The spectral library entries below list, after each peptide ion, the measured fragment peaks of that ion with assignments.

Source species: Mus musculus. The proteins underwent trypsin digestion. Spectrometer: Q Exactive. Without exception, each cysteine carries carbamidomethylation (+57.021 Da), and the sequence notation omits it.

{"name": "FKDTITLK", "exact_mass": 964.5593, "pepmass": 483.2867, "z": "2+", "peak_mz": [130.086, 130.106, 141.102, 147.113, 187.144, 204.134, 215.139, 217.082, 231.149, 242.186, 244.129, 259.144, 260.197, 272.124, 276.171, 298.176, 312.155, 316.186, 330.166, 361.244, 391.197, 395.192, 401.239, 409.753, 413.203, 431.214, 474.329, 508.276, 517.262, 526.288, 559.310, 575.376, 605.330, 636.820, 654.381, 672.393, 688.368, 690.403, 706.377, 818.498], "y": [0.176, 0.071, 0.033, 0.237, 0.090, 0.044, 0.083, 0.073, 0.067, 0.038, 0.035, 0.043, 0.168, 0.047, 0.113, 0.043, 0.105, 0.045, 0.067, 0.282, 0.068, 0.053, 0.075, 0.174, 0.268, 0.183, 0.070, 0.046, 0.038, 0.085, 0.038, 0.263, 0.031, 0.038, 0.037, 0.119, 0.034, 1.000, 0.037, 0.213], "annotation": ["y1-NH3", "", "", "y1", "int TI-CO", "", "int TI", "int DT", "", "y2-H2O", "int KD", "b2-NH3", "y2", "", "b2", "int TIT-H2O", "int DTI-H2O", "int TIT", "int DTI", "y3", "b3", "", "y7-NH3^2", "y7^2", "", "int DTIT", "y4", "", "", "", "", "y5", "b5", "", "", "y6-H2O", "b6-H2O", "y6", "b6", "y7"]}
Est. probability: 99%

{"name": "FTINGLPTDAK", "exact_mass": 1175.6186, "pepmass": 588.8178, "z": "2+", "peak_mz": [130.086, 147.113, 172.071, 176.107, 186.091, 187.144, 212.066, 215.139, 218.150, 221.128, 228.134, 229.093, 231.112, 249.123, 260.196, 285.155, 296.124, 314.134, 326.171, 333.176, 341.109, 344.197, 353.218, 358.135, 385.171, 403.182, 434.224, 472.276, 513.266, 531.277, 644.360, 672.392, 701.382, 780.386, 798.398, 815.425, 819.460, 911.481, 928.508, 1029.554], "y": [0.033, 0.054, 0.030, 0.364, 0.049, 0.140, 0.034, 0.032, 0.166, 0.304, 0.048, 0.043, 0.214, 0.186, 0.089, 0.127, 0.064, 0.208, 0.034, 0.087, 0.032, 0.053, 0.073, 0.033, 0.135, 0.042, 0.054, 0.200, 0.148, 1.000, 0.070, 0.054, 0.289, 0.038, 0.122, 0.446, 0.046, 0.063, 0.210, 0.044], "annotation": ["y1-NH3", "y1", "int NG", "", "", "int TI-CO", "", "int TI", "y2", "a2", "int IN", "", "b2-H2O", "b2", "", "int ING", "int PTD-H2O", "int PTD", "", "y3", "", "b3-H2O", "", "", "int PTDA", "", "y4", "", "y5-H2O", "y5", "y6", "", "y7", "", "y8-NH3", "y8", "", "y9-NH3", "y9", "y10"]}
Est. probability: 99%

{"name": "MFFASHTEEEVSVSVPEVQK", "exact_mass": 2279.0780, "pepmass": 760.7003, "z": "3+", "peak_mz": [159.113, 173.128, 175.119, 187.108, 201.123, 206.100, 227.102, 251.121, 256.129, 258.145, 275.171, 279.116, 326.171, 330.166, 369.224, 374.239, 454.229, 581.303, 600.335, 605.247, 680.371, 699.403, 786.435, 795.401, 866.435, 885.502, 931.378, 933.384, 951.406, 965.503, 972.535, 1080.423, 1080.546, 1081.450, 1099.472, 1209.487, 1308.550, 1309.559, 1322.658, 1377.571], "y": [0.113, 0.138, 0.061, 0.068, 0.100, 0.066, 0.160, 0.289, 0.099, 0.100, 0.065, 0.156, 0.166, 0.123, 0.559, 0.172, 0.129, 0.077, 1.000, 0.061, 0.130, 0.131, 0.488, 0.077, 0.200, 0.132, 0.153, 0.067, 0.074, 0.100, 0.237, 0.091, 0.128, 0.100, 0.081, 0.302, 0.063, 0.102, 0.085, 0.111], "annotation": ["int VS-CO", "", "", "int VS", "", "", "int PE", "a2", "", "y2-NH3", "y2", "b2", "int VPE", "", "", "y3", "int PEVQ", "", "y5", "b10^2", "", "y6", "y7", "", "", "y8", "", "b8-H2O", "b8", "", "y9", "", "", "", "", "b10", "b11", "", "", "b12-H2O"]}
Est. probability: 99%

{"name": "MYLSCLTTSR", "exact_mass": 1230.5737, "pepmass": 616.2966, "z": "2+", "peak_mz": [136.076, 145.079, 147.113, 158.415, 159.092, 173.074, 173.128, 175.119, 201.069, 201.105, 201.123, 216.097, 222.095, 229.101, 267.116, 295.111, 385.118, 403.126, 408.193, 431.159, 464.245, 501.241, 516.212, 577.330, 644.350, 688.351, 737.362, 743.341, 801.437, 824.393, 937.473, 1003.497, 1100.534], "y": [0.227, 0.114, 0.048, 0.042, 0.227, 0.423, 0.074, 0.388, 0.120, 0.277, 0.061, 0.053, 0.266, 0.060, 0.841, 0.336, 0.226, 0.082, 0.082, 0.082, 0.210, 0.070, 0.106, 0.252, 0.093, 0.779, 0.369, 0.211, 0.413, 1.000, 0.905, 0.620, 0.115], "annotation": ["imm. Y", "", "", "", "", "", "int LS-CO", "y1", "", "", "int LS", "", "", "", "a2", "b2", "", "", "b3", "", "y4", "", "", "y5", "", "", "y6", "", "", "y7", "y8", "", "y9"]}
Est. probability: 99%

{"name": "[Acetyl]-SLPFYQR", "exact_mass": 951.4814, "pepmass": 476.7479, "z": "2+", "peak_mz": [136.076, 158.093, 175.119, 197.129, 217.134, 225.042, 225.123, 245.129, 286.151, 303.178, 355.685, 408.191, 425.216, 432.186, 448.215, 449.213, 466.241, 596.280, 613.309, 692.353, 693.336, 710.362], "y": [0.028, 0.022, 0.137, 0.018, 0.276, 0.019, 0.081, 0.118, 0.076, 0.055, 0.188, 0.033, 0.021, 0.027, 0.023, 0.031, 0.523, 0.027, 0.752, 0.033, 0.088, 1.000], "annotation": ["imm. Y", "y1-NH3", "y1", "", "int PF-CO", "", "b2-H2O", "int PF", "y2-NH3", "y2", "y5^2", "int PFY", "", "", "", "y3-NH3", "y3", "y4-NH3", "y4", "", "y5-NH3", "y5"]}
Est. probability: 99%